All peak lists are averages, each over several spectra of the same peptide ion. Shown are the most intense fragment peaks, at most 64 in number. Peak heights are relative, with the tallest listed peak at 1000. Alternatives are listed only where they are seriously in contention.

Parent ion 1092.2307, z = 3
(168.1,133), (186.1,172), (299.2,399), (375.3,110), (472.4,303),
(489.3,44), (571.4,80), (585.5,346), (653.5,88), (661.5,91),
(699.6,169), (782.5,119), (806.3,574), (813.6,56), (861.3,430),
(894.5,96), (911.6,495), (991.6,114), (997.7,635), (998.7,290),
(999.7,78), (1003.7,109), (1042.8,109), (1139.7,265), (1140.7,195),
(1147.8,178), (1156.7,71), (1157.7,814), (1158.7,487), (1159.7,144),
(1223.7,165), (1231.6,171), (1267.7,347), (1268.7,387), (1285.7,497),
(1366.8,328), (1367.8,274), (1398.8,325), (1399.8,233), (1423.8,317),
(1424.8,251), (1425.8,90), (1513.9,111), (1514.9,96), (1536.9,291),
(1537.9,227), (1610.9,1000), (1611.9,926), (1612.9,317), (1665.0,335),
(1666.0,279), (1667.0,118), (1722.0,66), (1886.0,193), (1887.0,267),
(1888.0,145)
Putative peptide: YLSPALHEIDQVGIQPDIQC[Carbamidomethyl]SPDILSLPR (prob. 0.99)
Modifications: carbamidomethylation on C20
Formula: C145H232N38O46S
Calculated monoisotopic mass: 3273.6704 Da
Matched intensity: 73%
Bond coverage: 15 of 28
Order not shown by the fragments: Y1-H7, I9-Q11, S21-P22, D23-I24, S26-R29
Assignments: 472.4 is y4 | 585.5 is y5 +L | 813.6 is y7 +DI | 997.7 is y9 +SP | 1157.7 is y10 +C[Carbamidomethyl] | 1285.7 is y11 +Q | 1398.8 is y12 +I | 1513.9 is y13 +D | 1610.9 is y14 +P | 806.3 is y14(2+) | 782.5 is b7 | 911.6 is b8 +E | 1267.7 is b11 +IDQ | 1366.8 is b12 +V | 1423.8 is b13 +G | 1536.9 is b14 +I | 1665.0 is b15 +Q | 1231.6 is b22(2+) | 1268.7 is y11-NH3 | 1722.0 is y15-NH3 | 894.5 is b8-NH3 | 1139.7 is b10 or b20(2+) | 998.7 is y9 isotope | 1158.7 is y10 isotope | 1367.8 is b12 isotope | 1399.8 is y12 isotope | 1424.8 is b13 isotope | 1514.9 is y13 isotope | 1537.9 is b14 isotope | 1611.9 is y14 isotope | 1666.0 is b15 isotope

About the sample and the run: Species: Zea mays. Fragmentation mode: HCD. Fragments were measured at unit resolution, so match them within 0.5 m/z.